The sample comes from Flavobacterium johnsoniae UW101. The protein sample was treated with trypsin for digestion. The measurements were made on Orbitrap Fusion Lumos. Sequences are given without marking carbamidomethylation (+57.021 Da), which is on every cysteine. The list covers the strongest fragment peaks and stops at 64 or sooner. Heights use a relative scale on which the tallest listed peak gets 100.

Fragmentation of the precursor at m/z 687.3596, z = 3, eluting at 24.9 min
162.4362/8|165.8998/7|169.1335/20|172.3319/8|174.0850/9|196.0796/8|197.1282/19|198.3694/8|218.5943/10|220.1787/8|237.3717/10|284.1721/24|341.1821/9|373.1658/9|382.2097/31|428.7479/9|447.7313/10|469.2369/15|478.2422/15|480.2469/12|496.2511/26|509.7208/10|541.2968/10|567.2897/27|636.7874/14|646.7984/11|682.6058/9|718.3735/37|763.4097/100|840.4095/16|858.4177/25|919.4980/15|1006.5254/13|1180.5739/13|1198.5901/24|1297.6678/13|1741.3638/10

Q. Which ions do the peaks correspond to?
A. y2 = 284.1721, y4 = 496.2511, y5 = 567.2897, y7 = 763.4097, y7++ = 382.2097, y9 = 919.4980, y10 = 1006.5254, b5 = 541.2968, b8 = 858.4177, b9++ = 478.2422, b12 = 1198.5901, b13 = 1297.6678, b8-H2O = 840.4095, b9-H2O++ = 469.2369, b12-H2O = 1180.5739, int PV-CO = 169.1335, int PV = 197.1282, int PVSG = 341.1821, int PVAPD = 480.2469

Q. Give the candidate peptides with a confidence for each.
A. SPEKVDTTPVSGVPVAPDHK [99%]

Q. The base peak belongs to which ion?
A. The ion observed at m/z 763.4097 is y7. It represents the last 7 residues (PVAPDHK), charge 1+.

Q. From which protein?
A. YD repeat protein (Fjoh_0606, A5FMC0), residues 2197 to 2216.

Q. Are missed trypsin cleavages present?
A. The peptide has 1, after K4.